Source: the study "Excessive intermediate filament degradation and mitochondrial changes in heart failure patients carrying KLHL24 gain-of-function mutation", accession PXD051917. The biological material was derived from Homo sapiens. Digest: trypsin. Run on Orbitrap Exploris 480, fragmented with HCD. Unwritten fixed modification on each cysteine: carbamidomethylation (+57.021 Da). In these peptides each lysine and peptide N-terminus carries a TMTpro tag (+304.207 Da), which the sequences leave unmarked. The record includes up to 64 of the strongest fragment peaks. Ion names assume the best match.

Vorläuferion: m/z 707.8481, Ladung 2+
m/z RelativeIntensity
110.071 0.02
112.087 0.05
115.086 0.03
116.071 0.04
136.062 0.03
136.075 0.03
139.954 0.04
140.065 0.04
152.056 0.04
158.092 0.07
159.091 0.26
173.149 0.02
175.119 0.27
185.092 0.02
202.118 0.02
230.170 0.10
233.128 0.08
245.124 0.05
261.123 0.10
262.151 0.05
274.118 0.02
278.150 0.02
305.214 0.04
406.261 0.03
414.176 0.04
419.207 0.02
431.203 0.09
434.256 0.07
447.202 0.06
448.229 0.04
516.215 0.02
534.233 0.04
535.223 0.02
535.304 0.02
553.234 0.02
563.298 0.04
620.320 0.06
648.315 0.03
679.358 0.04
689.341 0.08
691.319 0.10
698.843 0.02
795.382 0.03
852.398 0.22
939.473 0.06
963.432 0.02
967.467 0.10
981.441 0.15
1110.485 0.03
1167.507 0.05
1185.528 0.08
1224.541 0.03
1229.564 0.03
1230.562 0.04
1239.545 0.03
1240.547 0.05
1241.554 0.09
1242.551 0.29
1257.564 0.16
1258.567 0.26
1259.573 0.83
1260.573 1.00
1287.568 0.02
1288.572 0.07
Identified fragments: 112.087 [R-NH3 immonium] | 136.075 [Y immonium] | 158.092 [y1-NH3] | 159.091 [W immonium] | 175.119 [y1] | 245.124 [y2-NH3] | 262.151 [y2] | 305.214 [intact tag] | 406.261 [a1] | 431.203 [y3-NH3] | 434.256 [b1] | 447.202 [internal PYW] | 448.229 [y3] | 534.233 [internal SPYW] | 535.304 [a2] | 563.298 [b2] | 620.320 [b3] | 689.341 [b4-H2O] | 691.319 [y5-NH3] | 698.843 [prec-H2O(2+)] | 795.382 [y6] | 852.398 [y7] | 939.473 [a6] | 963.432 [y8-H2O] | 967.467 [b6] | 981.441 [y8]
Proposed peptide: EEGSPYWSR (0.99)
PTMs: only the fixed ones
Precursor error: -2.3 ppm
Cleavages seen: 6 of 8
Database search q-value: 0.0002
Source protein: Titin (TTN, Q8WZ42)